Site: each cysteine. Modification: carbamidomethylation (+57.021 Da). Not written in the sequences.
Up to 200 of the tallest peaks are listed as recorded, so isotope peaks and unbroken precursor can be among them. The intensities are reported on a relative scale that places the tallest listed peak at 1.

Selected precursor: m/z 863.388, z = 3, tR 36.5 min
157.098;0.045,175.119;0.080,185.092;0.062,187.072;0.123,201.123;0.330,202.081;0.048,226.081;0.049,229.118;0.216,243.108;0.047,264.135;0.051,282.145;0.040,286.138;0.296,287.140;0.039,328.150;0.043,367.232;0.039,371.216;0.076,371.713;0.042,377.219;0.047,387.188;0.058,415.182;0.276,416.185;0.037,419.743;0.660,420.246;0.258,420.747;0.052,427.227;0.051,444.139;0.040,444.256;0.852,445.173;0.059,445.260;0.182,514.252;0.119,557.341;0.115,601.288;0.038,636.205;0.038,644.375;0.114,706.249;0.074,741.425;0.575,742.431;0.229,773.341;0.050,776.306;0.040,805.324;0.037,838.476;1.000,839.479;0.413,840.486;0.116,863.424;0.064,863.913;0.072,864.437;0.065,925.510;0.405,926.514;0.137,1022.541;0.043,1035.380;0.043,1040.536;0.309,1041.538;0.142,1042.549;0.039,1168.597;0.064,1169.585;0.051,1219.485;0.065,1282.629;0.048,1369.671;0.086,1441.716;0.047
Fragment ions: 157.098 internal-SP-CO, 175.119 y1, 185.092 internal-SP, 187.072 internal-GE, 201.123 a2, 202.081 internal-SN, 229.118 b2, 243.108 internal-NQ, 264.135 internal-SPP-H2O, 282.145 internal-SPP, 286.138 b3, 287.140 b3 M+1, 371.216 y7²⁺, 387.188 a4, 415.182 b4, 416.185 b4 M+1, 419.743 y8²⁺, 420.246 y8²⁺ M+1, 420.747 y8²⁺ M+2, 427.227 y4-NH3, 444.256 y4, 445.260 y4 M+1, 514.252 b5, 557.341 y5, 601.288 b6, 644.375 y6, 741.425 y7, 742.431 y7 M+1, 838.476 y8, 839.479 y8 M+1, 840.486 y8 M+2, 925.510 y9, 926.514 y9 M+1, 1040.536 y10, 1041.538 y10 M+1, 1042.549 y10 M+2, 1168.597 y11, 1219.485 b12, 1282.629 y12, 1369.671 y13
Putative peptide: DLGEVSGDSCQASNQDSPPSIPTAR, 0.99
Mods: only the fixed ones
Chemical formula: C103H166N32O44S
Calculated mass: 2587.1456 Da
Share of listed intensity explained: 89%
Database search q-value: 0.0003
From protein: Outer membrane lipoprotein RcsF (rcsF, P69411)
Measured neutral mass: 2587.142 Da
Residues whose order the peaks leave open: D1-L2, G7-A12, P22-A24

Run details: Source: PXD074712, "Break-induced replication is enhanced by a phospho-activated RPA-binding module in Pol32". Organisms in this study: Escherichia coli and Saccharomyces cerevisiae. Sample conditions: material: recombinant Trx-Pol32 RBM (aa 248-264) fusion protein expressed in E. coli; treatment: in vitro kinase reaction with TAP-tagged Cdc7. Digestion enzyme: trypsin. The mass spectrometer used was Orbitrap Exploris 480, with HCD as the fragmentation method.